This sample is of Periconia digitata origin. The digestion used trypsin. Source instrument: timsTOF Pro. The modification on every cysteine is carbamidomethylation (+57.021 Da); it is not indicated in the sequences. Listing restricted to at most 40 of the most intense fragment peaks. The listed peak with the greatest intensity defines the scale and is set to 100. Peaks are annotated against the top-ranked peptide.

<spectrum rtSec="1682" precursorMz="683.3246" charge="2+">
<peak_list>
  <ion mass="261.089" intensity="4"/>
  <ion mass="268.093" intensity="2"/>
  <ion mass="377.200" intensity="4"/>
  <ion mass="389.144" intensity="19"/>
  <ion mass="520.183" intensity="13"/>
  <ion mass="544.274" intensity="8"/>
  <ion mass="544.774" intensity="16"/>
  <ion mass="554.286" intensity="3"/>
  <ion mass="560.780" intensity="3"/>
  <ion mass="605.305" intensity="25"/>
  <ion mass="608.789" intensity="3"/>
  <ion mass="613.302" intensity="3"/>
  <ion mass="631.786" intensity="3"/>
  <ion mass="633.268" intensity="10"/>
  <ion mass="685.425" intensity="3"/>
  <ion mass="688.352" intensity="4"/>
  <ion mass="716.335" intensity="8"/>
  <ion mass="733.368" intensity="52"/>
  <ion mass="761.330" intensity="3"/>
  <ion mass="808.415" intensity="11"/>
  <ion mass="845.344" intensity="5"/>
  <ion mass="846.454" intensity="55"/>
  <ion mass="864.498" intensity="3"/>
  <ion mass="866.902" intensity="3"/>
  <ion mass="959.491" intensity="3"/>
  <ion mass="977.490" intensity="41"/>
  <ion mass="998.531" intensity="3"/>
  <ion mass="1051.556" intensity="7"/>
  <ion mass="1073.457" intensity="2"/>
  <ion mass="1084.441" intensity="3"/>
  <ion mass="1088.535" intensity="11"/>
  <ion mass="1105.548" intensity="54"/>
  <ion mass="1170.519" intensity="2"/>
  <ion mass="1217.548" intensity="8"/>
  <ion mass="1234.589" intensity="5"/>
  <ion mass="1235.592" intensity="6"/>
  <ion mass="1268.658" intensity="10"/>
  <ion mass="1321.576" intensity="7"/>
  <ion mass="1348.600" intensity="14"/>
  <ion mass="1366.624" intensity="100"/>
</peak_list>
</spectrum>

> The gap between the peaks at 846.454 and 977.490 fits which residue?
The distance between the peaks is 131.036, which fits the residue mass of methionine (M), 131.040.

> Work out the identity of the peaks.
846.45 y7 | 1105.55 y9 | 733.37 y6 | 977.49 y8 | 605.31 y5 | 389.14 b3 | 520.18 b4 | 633.27 b5 | 544.27 y9-H2O²⁺ | 716.34 y6-NH3 | 1235.59 y10 13C | 1234.59 y10 | 261.09 b2 | 377.20 y3 | 608.79 y10-H2O²⁺ | 761.33 b6 | 1073.46 b9-NH3

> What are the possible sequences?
{"MEQMLQDLTEK": "firm, 99%"}

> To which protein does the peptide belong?
Zn(2)-C6 fungal-type domain-containing protein (PDIGIT_LOCUS4950, A0A9W4UBG1), residues 70 to 80.

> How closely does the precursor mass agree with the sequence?
Since the calculated m/z is 683.3231, the error works out to +2.2 ppm.